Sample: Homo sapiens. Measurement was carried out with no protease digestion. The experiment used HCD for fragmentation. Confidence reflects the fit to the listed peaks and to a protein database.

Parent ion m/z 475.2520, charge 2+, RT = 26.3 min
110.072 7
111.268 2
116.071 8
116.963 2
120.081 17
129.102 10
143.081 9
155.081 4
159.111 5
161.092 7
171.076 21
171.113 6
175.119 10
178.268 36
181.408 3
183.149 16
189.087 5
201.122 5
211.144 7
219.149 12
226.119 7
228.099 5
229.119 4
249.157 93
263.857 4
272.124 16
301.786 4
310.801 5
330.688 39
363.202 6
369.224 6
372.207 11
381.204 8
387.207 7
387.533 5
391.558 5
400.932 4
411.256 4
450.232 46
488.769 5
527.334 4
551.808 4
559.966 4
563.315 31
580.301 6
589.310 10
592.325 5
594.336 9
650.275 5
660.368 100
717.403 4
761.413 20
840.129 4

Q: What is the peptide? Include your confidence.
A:
1. STTPLSSTR (confidence 99%)

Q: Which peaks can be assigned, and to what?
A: 161.092 a2; 171.076 b2-H2O; 175.119 y1; 183.149 internal PL-CO; 189.087 b2; 201.122 internal LS; 211.144 internal PL; 272.124 b3-H2O; 330.688 y6++; 363.202 y3; 372.207 y7-H2O++; 450.232 y4; 563.315 y5; 660.368 y6; 761.413 y7

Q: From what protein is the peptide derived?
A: Runt-related transcription factor 2 (RUNX2, Q13950), residues 317 to 325.

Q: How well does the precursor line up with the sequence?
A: With a calculated m/z of 475.2511, the error comes to +1.9 ppm.